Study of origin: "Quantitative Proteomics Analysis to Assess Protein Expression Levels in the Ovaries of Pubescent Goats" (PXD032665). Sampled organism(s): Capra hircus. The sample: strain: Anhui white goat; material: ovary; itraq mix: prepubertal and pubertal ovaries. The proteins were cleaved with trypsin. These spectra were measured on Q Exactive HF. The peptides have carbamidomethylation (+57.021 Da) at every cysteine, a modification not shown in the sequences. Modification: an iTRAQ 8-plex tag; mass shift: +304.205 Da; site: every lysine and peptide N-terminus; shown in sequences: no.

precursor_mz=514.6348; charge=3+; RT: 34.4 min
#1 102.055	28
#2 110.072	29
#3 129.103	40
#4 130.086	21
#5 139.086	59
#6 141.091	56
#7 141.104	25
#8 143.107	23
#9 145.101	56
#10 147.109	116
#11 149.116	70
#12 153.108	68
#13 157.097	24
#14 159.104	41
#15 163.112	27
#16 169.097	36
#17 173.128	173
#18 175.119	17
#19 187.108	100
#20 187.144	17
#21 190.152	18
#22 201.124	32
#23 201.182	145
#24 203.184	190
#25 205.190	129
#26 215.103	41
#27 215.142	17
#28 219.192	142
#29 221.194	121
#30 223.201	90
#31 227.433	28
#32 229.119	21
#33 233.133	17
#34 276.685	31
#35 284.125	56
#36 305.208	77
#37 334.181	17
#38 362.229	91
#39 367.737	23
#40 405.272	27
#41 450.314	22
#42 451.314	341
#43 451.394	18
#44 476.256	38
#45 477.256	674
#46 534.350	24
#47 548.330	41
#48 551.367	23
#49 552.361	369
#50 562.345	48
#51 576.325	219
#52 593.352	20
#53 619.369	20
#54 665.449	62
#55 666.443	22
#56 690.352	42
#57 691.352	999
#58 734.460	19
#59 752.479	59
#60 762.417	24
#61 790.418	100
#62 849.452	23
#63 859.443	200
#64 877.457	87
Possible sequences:
1) GDVDVSLTK (confidence 99%)
Mods: only the fixed ones
Elemental formula: C53[13C]14H116N16[15N]2O22
Theoretical neutral mass: 1540.8922 Da
Taxon: Capra hircus
Stretches of unproven order: none
Peak assignments: y1 (451.31), y2 (552.36), y2(2+) (276.69), y3 (665.45), y4 (752.48), b1 (362.23), b2 (477.26), b3 (576.33), b4 (691.35), b5 (790.42), b6 (877.46), y2-H2O (534.35), y4-H2O (734.46), y4-H2O(2+) (367.74), b6-H2O (859.44), a3 (548.33), a6 (849.45), int VS-H2O (169.10), int SL-CO (173.13), int VS (187.11), int SL (201.12), int DV (215.10), intact tag (305.21)